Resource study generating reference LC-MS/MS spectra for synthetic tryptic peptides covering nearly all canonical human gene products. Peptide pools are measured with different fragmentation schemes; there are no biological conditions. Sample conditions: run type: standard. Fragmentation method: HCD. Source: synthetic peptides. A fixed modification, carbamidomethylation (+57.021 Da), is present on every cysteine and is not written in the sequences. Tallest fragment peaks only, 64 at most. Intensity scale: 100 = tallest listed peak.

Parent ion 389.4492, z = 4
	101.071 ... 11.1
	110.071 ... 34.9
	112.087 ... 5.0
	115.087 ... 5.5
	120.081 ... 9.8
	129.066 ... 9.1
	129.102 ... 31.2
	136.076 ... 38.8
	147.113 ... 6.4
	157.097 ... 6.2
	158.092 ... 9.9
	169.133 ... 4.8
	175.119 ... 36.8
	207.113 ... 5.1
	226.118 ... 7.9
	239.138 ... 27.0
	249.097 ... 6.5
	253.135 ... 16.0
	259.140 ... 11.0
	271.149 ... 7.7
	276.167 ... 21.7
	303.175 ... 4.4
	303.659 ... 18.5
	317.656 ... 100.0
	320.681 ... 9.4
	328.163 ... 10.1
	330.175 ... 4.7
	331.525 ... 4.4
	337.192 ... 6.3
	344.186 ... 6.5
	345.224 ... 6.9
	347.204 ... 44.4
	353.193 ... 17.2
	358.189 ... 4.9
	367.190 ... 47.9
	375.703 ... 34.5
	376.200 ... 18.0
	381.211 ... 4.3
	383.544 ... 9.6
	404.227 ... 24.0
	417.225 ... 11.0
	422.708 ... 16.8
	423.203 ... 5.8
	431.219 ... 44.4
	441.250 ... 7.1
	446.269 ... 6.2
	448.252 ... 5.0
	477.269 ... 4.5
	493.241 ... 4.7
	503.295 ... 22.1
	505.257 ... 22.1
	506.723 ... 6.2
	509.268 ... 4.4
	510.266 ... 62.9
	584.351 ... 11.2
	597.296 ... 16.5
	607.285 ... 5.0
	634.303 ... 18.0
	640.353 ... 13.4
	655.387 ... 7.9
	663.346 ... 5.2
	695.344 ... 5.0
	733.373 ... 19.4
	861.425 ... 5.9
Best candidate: RNPHEVQPSYATR
Est. probability: 99%
PTMs: none; Formula: C66H103N23O21; Explained intensity: 61%; Cleavages seen: 10 of 12; Stretches of unproven order: R1-N2, P3-H4
Peak labels: 101.071: imm Q | 110.071: imm H | 112.087: imm R-NH3 | 136.076: imm Y | 158.092: y1-NH3 | 175.119: y1 | 226.118: internal QP | 253.135: b4^2 | 259.140: y2-NH3 | 271.149: b2 | 276.167: y2 | 317.656: b5^2 | 330.175: y3-NH3 | 347.204: y3 | 358.189: b6-H2O^2 | 367.190: b6^2 | 422.708: b7-NH3^2 | 431.219: b7^2 | 477.269: a4 | 493.241: y4-NH3 | 505.257: b4 | 510.266: y4 | 597.296: y5 | 634.303: b5 | 733.373: b6 | 861.425: b7